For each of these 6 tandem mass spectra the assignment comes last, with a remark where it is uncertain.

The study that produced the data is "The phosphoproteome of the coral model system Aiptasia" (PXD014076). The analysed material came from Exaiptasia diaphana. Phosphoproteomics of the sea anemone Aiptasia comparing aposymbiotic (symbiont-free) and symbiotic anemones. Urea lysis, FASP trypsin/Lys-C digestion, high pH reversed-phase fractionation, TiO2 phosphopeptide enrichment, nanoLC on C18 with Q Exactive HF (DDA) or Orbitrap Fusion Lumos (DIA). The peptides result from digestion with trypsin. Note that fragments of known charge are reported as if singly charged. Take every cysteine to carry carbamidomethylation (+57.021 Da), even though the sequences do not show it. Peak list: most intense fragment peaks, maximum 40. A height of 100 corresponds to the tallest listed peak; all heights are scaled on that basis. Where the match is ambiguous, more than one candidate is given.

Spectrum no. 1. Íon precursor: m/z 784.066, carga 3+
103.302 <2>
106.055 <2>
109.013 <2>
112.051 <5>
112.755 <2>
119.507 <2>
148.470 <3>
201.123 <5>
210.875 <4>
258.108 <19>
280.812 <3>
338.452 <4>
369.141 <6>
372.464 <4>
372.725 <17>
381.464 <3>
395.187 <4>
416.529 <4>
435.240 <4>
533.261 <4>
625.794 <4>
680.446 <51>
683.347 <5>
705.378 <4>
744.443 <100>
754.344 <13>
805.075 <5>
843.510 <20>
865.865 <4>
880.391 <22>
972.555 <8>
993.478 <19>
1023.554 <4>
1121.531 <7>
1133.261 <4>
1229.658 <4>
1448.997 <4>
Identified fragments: 435.240: y3 | 744.443: y6 | 372.725: y6++ | 843.510: y7 | 972.555: y8 | 1229.658: y10 | 880.391: b8 | 993.478: b9 | 1121.531: b10 | 625.794: b11++ | 754.344: b13++ | 680.446: y6-CH4SO | 683.347: b7-H3PO4 | 1023.554: b10-H3PO4 | 258.108: int. QE
Candidates, best first:
* SSRPSS[Phospho]VVIQEQEVPLVIM[Oxidation]R 0.25
* SSRPS[Phospho]SVVIQEQEVPLVIM[Oxidation]R 0.25
* SS[Phospho]RPSSVVIQEQEVPLVIM[Oxidation]R 0.20
* S[Phospho]SRPSSVVIQEQEVPLVIM[Oxidation]R 0.20
Positional isomers that this scan does not fully resolve.

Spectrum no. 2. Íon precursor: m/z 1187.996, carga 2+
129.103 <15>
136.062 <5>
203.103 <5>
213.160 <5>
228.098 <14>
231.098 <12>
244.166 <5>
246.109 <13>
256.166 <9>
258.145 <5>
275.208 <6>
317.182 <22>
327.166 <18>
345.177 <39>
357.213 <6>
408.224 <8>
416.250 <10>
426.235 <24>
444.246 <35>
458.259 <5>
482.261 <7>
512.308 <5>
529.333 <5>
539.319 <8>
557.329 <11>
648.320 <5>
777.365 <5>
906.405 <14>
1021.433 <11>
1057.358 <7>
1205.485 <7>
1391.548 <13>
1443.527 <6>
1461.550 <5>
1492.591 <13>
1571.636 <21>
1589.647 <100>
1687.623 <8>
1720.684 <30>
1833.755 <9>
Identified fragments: 275.208: y2 | 648.320: y5 | 777.365: y6 | 906.405: y7 | 1021.433: y8 | 1687.623: y14 | 246.109: b3 | 345.177: b4 | 444.246: b5 | 557.329: b6 | 129.103: y1-H2O | 1205.485: y10-H3PO4 | 1391.548: y12-H3PO4 | 1492.591: y13-H3PO4 | 1589.647: y14-H3PO4 | 1720.684: y15-H3PO4 | 1833.755: y16-H3PO4 | 228.098: b3-H2O | 327.166: b4-H2O | 426.235: b5-H2O | 539.319: b6-H2O | 317.182: a4 | 416.250: a5 | 529.333: a6 | 213.160: int. VI | 256.166: int. GVV | 258.145: int. EK | 357.213: int. TGVV
Candidates, best first:
* STGVVIMPTGES[Phospho]DDEEDEEKK 0.98
Bonds covered: 10 of 20 | Source protein: PRKC apoptosis WT1 regulator protein (A0A913XDH6)

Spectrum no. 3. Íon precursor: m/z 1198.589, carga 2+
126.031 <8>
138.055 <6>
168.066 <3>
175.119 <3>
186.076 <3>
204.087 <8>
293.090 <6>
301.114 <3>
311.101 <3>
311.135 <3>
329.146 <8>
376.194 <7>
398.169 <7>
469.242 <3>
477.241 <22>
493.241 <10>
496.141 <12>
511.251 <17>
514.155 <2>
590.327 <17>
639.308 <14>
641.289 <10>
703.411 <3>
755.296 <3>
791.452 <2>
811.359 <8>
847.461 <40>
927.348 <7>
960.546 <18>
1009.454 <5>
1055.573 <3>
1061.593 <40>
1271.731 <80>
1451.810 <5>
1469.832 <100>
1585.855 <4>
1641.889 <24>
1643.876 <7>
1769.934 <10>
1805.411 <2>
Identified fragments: 175.119: y1 | 376.194: y3 | 477.241: y4 | 590.327: y5 | 703.411: y6 | 847.461: y8 | 960.546: y9 | 1061.593: y10 | 1271.731: y12 | 1469.832: y14 | 1641.889: y16 | 1769.934: y17 | 514.155: b5 | 755.296: b7 | 927.348: b9 | 1451.810: y14-H2O | 1055.573: y21-H3PO4++ | 329.146: b4-H3PO4 | 496.141: b5-H2O | 301.114: int. QGD | 398.169: int. QGDP
Candidates, best first:
* STS[Phospho]ASIQGDPTPITLGSIITSNR 0.50
* STSAS[Phospho]IQGDPTPITLGSIITSNR 0.20
* S[Phospho]TSASIQGDPTPITLGSIITSNR 0.20
* ST[Phospho]SASIQGDPTPITLGSIITSNR 0.10
Positional isomers that this scan does not fully resolve.

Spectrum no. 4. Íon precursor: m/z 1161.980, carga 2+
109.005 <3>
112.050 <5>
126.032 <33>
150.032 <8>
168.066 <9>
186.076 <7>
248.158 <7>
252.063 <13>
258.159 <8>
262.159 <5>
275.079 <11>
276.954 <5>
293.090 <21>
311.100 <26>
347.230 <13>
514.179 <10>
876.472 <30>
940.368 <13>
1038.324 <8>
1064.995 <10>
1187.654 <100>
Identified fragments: 248.158: y2 | 347.230: y3 | 876.472: y8 | 1187.654: y11 | 1038.324: b9-H3PO4
Candidates, best first:
* AVDS[Phospho]S[Phospho]EEEEPTISEDVVVTK 0.60

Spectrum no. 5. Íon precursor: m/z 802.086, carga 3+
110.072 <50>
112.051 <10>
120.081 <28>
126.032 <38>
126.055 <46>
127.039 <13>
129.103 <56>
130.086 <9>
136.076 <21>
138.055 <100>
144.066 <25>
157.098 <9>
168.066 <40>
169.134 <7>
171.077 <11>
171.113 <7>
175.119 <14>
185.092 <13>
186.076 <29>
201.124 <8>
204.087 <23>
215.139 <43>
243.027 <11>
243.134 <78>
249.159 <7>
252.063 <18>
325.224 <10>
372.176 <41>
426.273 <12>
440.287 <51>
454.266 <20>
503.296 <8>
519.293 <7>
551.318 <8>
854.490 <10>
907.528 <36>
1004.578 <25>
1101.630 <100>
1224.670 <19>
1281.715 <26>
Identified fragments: 440.287: y4 | 907.528: y9 | 454.266: y9++ | 1004.578: y10 | 1101.630: y11 | 551.318: y11++ | 243.134: b2 | 372.176: b3 | 129.103: y1-H2O | 130.086: y1-NH3 | 325.224: y3-H2O | 1281.715: y13-H2O | 215.139: a2 | 157.098: int. PS-CO | 185.092: int. PS
Candidates, best first:
* LEEVEPVKT[Phospho]PTPPPPSVSPPVK 0.50
* LEEVEPVKTPT[Phospho]PPPPSVSPPVK 0.35
Positional isomers that this scan does not fully resolve.
Source protein: Eukaryotic translation initiation factor 4 gamma 2 (A0A913Y3F8)

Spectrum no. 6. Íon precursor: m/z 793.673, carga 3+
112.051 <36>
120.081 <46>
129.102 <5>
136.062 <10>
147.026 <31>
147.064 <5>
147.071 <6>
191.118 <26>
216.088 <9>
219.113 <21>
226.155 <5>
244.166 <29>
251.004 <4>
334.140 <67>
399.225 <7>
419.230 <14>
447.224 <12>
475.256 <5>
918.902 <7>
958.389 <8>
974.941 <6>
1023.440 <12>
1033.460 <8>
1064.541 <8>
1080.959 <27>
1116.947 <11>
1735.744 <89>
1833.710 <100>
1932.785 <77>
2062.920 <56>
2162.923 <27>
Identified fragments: 244.166: y2 | 1833.710: y16 | 1932.785: y17 | 1023.440: y18++ | 1080.959: y19++ | 219.113: b2 | 334.140: b3 | 447.224: b4 | 1116.947: b20++ | 129.102: y1-H2O | 226.155: y2-H2O | 1735.744: y16-H3PO4 | 958.389: y17-NH3++ | 2062.920: y19-H3PO4 | 191.118: a2 | 419.230: a4 | 399.225: int. ADLV | 120.081: imm F
Candidates, best first:
* FADLVSLSREDSEDS[Phospho]EGSMPK 0.30
* FADLVSLSREDSEDSEGS[Phospho]MPK 0.25
* FADLVSLSREDS[Phospho]EDSEGSMPK 0.15
* FADLVSLS[Phospho]REDSEDSEGSMPK 0.10
Positional isomers that this scan does not fully resolve.